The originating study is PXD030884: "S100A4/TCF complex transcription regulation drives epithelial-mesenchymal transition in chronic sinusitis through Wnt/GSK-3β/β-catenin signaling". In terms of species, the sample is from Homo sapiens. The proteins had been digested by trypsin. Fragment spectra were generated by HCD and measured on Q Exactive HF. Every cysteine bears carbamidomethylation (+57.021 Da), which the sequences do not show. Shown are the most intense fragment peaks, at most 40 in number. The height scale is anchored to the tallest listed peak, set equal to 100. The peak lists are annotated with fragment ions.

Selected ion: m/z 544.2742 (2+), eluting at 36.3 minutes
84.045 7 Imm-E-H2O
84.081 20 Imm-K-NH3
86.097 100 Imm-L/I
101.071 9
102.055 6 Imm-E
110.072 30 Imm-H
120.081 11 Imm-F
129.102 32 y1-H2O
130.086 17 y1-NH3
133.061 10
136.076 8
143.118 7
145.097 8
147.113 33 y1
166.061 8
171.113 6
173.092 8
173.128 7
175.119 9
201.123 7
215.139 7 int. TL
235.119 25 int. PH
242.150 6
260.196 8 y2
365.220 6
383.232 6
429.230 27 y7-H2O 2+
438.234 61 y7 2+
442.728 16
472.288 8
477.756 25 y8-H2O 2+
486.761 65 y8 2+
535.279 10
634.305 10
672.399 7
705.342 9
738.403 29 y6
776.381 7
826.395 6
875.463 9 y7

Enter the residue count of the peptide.
It has 9 residues.

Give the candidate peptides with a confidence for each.
DPHTEFTLK
Assignment confidence: secure, 99%